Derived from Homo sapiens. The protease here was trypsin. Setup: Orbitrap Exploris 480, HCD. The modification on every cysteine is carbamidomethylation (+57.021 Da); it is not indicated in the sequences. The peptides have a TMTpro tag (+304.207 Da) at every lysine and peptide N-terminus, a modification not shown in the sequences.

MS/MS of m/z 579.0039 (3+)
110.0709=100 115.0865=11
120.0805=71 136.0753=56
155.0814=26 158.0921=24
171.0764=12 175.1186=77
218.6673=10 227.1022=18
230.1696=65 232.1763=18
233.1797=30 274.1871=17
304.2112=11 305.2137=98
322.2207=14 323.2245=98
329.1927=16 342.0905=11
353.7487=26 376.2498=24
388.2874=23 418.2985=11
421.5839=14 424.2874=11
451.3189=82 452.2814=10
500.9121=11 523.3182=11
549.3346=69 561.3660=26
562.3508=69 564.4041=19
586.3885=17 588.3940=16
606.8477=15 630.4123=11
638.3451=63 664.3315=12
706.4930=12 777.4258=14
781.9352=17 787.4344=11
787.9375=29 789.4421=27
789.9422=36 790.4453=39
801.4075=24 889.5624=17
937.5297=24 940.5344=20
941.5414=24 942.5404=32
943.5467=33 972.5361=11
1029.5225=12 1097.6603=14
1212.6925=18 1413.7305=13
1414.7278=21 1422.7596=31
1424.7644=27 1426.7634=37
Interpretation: FAN(deam)YIDKVR
Certainty: confident
Chemical formula: C68[13C]14H129N15[15N]4O21; Matched intensity: 34%; Source protein: Vimentin (VIM, P08670); Location: 114-122
Ion assignments:
110.0709=100[?] 115.0865=11[?]
120.0805=71[F immonium] 136.0753=56[Y immonium]
155.0814=26[?] 158.0921=24[y(1)-NH3]
171.0764=12[?] 175.1186=77[y(1)]
218.6673=10[?] 227.1022=18[?]
230.1696=65[?] 232.1763=18[?]
233.1797=30[?] 274.1871=17[y(2)]
304.2112=11[?] 305.2137=98[whole tag]
322.2207=14[?] 323.2245=98[?]
329.1927=16[?] 342.0905=11[?]
353.7487=26[y(3)++] 376.2498=24[?]
388.2874=23[?] 418.2985=11[?]
421.5839=14[?] 424.2874=11[a(1)]
451.3189=82[?] 452.2814=10[b(1)]
500.9121=11[?] 523.3182=11[b(2)]
549.3346=69[y(6)++] 561.3660=26[?]
562.3508=69[?] 564.4041=19[?]
586.3885=17[?] 588.3940=16[?]
606.8477=15[y(7)++] 630.4123=11[?]
638.3451=63[b(3)] 664.3315=12[?]
706.4930=12[y(3)] 777.4258=14[?]
781.9352=17[?] 787.4344=11[?]
787.9375=29[?] 789.4421=27[?]
789.9422=36[?] 790.4453=39[?]
801.4075=24[b(4)] 889.5624=17[?]
937.5297=24[?] 940.5344=20[?]
941.5414=24[?] 942.5404=32[?]
943.5467=33[?] 972.5361=11[?]
1029.5225=12[b(6)] 1097.6603=14[y(6)]
1212.6925=18[y(7)] 1413.7305=13[?]
1414.7278=21[?] 1422.7596=31[?]
1424.7644=27[?] 1426.7634=37[?]